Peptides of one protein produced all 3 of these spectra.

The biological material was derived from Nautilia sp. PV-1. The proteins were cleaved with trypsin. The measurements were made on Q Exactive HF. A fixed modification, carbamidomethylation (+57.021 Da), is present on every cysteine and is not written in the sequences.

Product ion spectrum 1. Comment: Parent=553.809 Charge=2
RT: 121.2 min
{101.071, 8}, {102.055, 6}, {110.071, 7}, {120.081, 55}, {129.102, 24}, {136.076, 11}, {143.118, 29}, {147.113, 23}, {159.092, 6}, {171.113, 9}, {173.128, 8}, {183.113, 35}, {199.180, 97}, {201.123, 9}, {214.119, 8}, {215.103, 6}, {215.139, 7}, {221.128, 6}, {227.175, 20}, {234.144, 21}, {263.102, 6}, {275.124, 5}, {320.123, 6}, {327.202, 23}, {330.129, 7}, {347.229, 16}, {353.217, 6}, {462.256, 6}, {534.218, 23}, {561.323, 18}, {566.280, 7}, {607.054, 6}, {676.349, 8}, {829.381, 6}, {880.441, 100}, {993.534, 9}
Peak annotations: y8+ 880.441; a2+ 199.180; Imm-F 120.081; int(IS-H2O) 183.113; int(IG-CO) 143.118; y1-H2O+ 129.102; y1+ 147.113; y2+ 234.144; b2+ 227.175; y5+ 561.323; y3+ 347.229; int(IG) 171.113; int(IS) 201.123; int(IS-CO) 173.128; y6+ 676.349; int(DVD) 330.129; int(DV) 215.103; int(GFD) 320.123; y4+ 462.256; int(FD) 263.102
Plausible peptides:
1. IIGFDVDISK (99%)

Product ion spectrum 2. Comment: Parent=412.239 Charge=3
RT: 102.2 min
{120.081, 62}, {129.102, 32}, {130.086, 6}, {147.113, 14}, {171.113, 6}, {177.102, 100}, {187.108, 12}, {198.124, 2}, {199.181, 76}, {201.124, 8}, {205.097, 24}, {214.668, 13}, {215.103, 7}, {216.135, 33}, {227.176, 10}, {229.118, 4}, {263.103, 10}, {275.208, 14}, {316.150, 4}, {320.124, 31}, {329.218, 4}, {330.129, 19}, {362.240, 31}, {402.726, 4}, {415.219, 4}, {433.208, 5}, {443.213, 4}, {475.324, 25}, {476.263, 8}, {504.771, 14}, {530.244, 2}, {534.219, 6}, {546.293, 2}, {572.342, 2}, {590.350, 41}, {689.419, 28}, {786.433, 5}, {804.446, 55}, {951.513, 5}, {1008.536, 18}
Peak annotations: int(GF-CO) 177.102; a2+ 199.181; Imm-F 120.081; y7+ 804.446; y5+ 590.350; int(SK) 216.135; y1-H2O+ 129.102; int(GFD) 320.124; y3+ 362.240; y6+ 689.419; y4+ 475.324; int(GF) 205.097; int(DVD) 330.129; y9+ 1008.536; y1+ 147.113; y9++ 504.771; y2+ 275.208; int(DV-CO) 187.108; int(FD) 263.103; b2+ 227.176; y8++ 476.263; int(IS) 201.124; int(DV) 215.103; y1-NH3+ 130.086; int(IG) 171.113; y8+ 951.513; int(IGFD) 433.208; y7-H2O+ 786.433; y7++ 402.726; int(DIS) 316.150; int(ISK) 329.218; int(DVDI) 443.213; int(DI) 229.118; int(VDIS) 415.219; y5-H2O+ 572.342; int(SK-H2O) 198.124; b5+ 546.293
Plausible peptides:
1. IIGFDVDISKK (99%)

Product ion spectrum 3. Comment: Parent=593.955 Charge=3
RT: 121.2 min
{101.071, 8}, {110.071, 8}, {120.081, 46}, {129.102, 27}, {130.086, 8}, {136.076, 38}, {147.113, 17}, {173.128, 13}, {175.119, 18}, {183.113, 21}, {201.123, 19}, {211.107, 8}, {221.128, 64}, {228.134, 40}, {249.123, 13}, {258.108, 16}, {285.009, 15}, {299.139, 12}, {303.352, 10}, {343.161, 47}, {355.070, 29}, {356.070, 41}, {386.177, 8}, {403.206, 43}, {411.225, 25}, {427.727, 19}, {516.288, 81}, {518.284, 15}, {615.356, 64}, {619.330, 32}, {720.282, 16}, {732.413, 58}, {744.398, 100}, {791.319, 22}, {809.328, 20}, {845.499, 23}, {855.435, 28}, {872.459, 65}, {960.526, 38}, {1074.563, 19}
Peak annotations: y6+ 744.398; y4+ 516.288; y7+ 872.459; a2+ 221.128; y5+ 615.356; Imm-F 120.081; y3+ 403.206; int(VQ) 228.134; y7-NH3+ 855.435; b8-H2O+ 791.319; b8+ 809.328; y7-H2O++ 427.727; y1+ 175.119; b7-H2O+ 720.282; int(QE) 258.108; b2+ 249.123; Imm-Q 101.071; y3-NH3+ 386.177
Plausible peptides:
1. TFDSESAAVQEVLNNR (99%)

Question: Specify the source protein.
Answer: Binding component of abc transporter (NAMH_0584, B9L8P2, Nautilia profundicola).

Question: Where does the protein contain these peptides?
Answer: IIGFDVDISK (57-66), IIGFDVDISKK (57-67), TFDSESAAVQEVLNNR (170-185).

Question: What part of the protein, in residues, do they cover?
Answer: Residues covered: 27; residues in the protein: 266; coverage: 10%.